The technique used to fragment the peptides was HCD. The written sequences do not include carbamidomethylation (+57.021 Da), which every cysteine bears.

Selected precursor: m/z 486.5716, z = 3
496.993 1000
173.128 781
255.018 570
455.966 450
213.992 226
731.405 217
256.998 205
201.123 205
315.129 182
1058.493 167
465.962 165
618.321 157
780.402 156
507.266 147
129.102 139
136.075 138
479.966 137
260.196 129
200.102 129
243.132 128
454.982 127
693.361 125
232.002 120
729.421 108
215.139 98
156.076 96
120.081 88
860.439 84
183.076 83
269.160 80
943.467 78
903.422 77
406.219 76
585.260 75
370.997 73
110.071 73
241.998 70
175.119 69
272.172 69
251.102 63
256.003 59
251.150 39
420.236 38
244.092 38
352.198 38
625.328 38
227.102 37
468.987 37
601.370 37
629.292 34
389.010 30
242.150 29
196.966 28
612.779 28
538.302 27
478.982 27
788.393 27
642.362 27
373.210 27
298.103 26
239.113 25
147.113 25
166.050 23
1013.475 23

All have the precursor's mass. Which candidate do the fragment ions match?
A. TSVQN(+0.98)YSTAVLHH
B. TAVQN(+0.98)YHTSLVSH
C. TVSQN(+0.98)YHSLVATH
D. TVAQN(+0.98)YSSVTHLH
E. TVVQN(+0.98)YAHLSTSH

D - TVAQN(+0.98)YSSVTHLH.

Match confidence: 90%
Alternatives: TVAQ(+0.98)NYSSVTHLH	10%
Peak identities for the first candidate:
173.128 → a2
201.123 → b2
315.129 → internal-AQN(+0.98)
1058.493 → y9
780.402 → y7
507.266 → y4
136.075 → imm. Y
693.361 → y6
156.076 → y1
269.160 → y2
943.467 → y8
406.219 → y3
585.260 → y10-NH3^2+
110.071 → imm. H
251.150 → y2-H2O
352.198 → internal-THL
629.292 → y11^2+